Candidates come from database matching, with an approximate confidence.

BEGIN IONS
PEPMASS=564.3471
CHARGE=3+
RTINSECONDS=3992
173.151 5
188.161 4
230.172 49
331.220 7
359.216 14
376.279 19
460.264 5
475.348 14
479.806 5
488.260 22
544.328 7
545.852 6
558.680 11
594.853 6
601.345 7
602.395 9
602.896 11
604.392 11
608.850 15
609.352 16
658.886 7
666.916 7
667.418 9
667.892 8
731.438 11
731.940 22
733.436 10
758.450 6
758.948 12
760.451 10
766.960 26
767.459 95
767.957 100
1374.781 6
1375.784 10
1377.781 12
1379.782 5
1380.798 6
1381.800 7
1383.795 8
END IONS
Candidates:
* [TMT6plex]-EEIK[TMT6plex]EEVK[TMT6plex] (prob. 99%)
Modifications: a TMT 6/10/11-plex tag on the N-terminus, a TMT 6/10/11-plex tag on K4 and a TMT 6/10/11-plex tag on K8
Calculated mass: 1690.0121 Da
Precursor error: +4.3 ppm
Share of listed intensity explained: 39%
Bonds covered: 7 of 7
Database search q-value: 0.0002
From protein: Bifunctional protein FolD 2 (folD2, Q24UZ7)
Protein positions: 16-23
Protein's organism: Desulfitobacterium hafniense
Peak assignments:
230.172 → intact tag
331.220 → a1
359.216 → b1
376.279 → y1
460.264 → a2
475.348 → y2
479.806 → b4++
488.260 → b2
544.328 → b5++
545.852 → y5++
601.345 → b3
602.395 → y6++
602.896 → y6++ 13C
604.392 → y3
608.850 → b6++
609.352 → b6++ 13C
666.916 → y7++
667.418 → y7++ 13C
733.436 → y4

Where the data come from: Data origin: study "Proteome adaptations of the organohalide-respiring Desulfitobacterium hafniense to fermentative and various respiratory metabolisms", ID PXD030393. The material is from Desulfitobacterium hafniense DCB-2. Digestion was done with trypsin. The instrument in this experiment was Orbitrap Fusion Lumos; ions were fragmented by HCD.